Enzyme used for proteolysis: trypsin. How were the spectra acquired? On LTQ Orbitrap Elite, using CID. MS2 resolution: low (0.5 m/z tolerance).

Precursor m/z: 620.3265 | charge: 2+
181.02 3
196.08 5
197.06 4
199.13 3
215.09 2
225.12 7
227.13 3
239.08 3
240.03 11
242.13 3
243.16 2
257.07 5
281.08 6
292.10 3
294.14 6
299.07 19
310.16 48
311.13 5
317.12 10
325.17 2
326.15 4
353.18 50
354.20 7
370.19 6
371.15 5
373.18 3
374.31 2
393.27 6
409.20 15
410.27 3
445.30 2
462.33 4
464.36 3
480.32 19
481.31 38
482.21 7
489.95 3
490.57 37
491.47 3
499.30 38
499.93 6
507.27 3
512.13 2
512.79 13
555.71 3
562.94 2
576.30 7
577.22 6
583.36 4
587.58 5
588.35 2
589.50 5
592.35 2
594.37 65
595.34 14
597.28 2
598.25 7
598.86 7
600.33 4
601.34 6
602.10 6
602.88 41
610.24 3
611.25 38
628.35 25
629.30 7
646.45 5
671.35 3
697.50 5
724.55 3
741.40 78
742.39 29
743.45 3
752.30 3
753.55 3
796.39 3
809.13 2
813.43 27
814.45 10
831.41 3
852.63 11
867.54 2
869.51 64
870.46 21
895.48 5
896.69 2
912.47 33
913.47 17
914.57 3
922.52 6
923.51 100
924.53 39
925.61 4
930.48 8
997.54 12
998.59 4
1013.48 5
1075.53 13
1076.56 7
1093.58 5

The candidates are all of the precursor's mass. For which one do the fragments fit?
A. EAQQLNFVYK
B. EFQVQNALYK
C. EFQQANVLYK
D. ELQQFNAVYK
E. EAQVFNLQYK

ELQQFNAVYK, listed as D. Matched b and y ions: 6 for A, 5 for B, 6 for C, 15 for D and 4 for E.

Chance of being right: 0.90
Marked peaks: 215.09 [a2]; 225.12 [b2-H2O]; 310.16 [y2]; 353.18 [b3-H2O]; 409.20 [y3]; 410.27 [y3 M+1]; 462.33 [y4-H2O]; 480.32 [y4]; 481.31 [b4-H2O]; 499.30 [b4]; 594.37 [y5]; 595.34 [y5 M+1]; 611.25 [precursor-H2O²⁺]; 628.35 [b5-H2O]; 646.45 [b5]; 741.40 [y6]; 813.43 [b7-H2O]; 831.41 [b7]; 869.51 [y7]; 870.46 [y7 M+1]; 912.47 [b8-H2O]; 930.48 [b8]; 997.54 [y8]; 998.59 [y8 M+1]; 1075.53 [b9-H2O]